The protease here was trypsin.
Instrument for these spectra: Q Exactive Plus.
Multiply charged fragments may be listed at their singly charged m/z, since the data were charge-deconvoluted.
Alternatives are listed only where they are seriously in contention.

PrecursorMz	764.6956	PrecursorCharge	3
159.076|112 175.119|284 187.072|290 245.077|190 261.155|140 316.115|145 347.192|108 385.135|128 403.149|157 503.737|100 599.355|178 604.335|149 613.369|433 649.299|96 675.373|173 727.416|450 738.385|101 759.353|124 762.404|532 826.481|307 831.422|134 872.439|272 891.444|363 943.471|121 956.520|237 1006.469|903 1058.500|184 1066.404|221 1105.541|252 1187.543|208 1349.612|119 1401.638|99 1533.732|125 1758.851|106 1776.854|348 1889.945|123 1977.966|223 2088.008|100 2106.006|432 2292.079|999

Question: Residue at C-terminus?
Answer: K (lysine).

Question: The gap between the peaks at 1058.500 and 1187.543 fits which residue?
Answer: Measured gap 129.043 versus residue mass 129.043: a match to glutamate (E).

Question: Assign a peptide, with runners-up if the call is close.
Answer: ADESIDKLADEVDESAKEAEK
ID confidence: 99%

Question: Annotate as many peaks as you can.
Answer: 347.19 (y3) | 604.34 (y5) | 675.37 (y6) | 762.40 (y7) | 891.44 (y8) | 1006.47 (y9) | 503.74 (y9^2) | 1105.54 (y10) | 1349.61 (y12) | 1533.73 (y14) | 831.42 (y15^2) | 1776.85 (y16) | 1889.95 (y17) | 2106.01 (y19) | 187.07 (b2) | 316.12 (b3) | 403.15 (b4) | 759.35 (b7) | 872.44 (b8) | 943.47 (b9) | 1058.50 (b10) | 1187.54 (b11) | 1401.64 (b13) | 1758.85 (y16-H2O) | 2088.01 (y19-H2O) | 385.14 (b4-H2O) | 159.08 (a2) | 2292.08 (p) | 245.08 (internal DE)